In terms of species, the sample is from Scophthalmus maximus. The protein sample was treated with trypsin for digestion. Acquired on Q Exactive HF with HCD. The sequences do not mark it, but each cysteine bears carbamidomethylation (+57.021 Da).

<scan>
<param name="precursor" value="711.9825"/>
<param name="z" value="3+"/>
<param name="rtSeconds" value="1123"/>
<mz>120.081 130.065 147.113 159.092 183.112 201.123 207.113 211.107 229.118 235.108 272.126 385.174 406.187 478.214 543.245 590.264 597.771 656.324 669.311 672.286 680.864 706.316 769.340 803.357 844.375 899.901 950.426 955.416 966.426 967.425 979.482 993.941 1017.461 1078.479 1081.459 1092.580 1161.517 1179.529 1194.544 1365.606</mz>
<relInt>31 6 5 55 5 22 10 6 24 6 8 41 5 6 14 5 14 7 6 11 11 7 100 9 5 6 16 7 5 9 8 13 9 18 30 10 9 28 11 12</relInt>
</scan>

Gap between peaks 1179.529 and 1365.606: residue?
Between the peaks lies a gap of 186.077, matching tryptophan (W), for which the residue mass is 186.079.

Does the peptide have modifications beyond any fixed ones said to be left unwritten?
No, none to report.

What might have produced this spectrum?
FSTLDRDQDTWPEHCAR (high)

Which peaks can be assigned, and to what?
120.081 -> immonium F, 159.092 -> immonium W, 201.123 -> internal LD-CO, 207.113 -> a2, 229.118 -> internal LD, 235.108 -> b2, 272.126 -> y4²⁺, 385.174 -> y6²⁺, 406.187 -> y3, 478.214 -> y7²⁺, 543.245 -> y4, 590.264 -> b10²⁺, 672.286 -> y5, 706.316 -> precursor-NH3³⁺, 769.340 -> y6, 899.901 -> y14²⁺, 950.426 -> y15²⁺, 955.416 -> y7, 993.941 -> y16²⁺, 1078.479 -> b9, 1161.517 -> b10-H2O, 1179.529 -> b10, 1365.606 -> b11

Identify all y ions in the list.
y3, y4, y5, y6, y7, y14, y15 and y16.

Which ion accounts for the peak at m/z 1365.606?
The signal at m/z 1365.606 corresponds to b11, namely the first 11 residues (FSTLDRDQDTW), charge 1+.

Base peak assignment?
The ion y6 accounts for m/z 769.340: the last 6 residues (PEHCAR), charge 1+.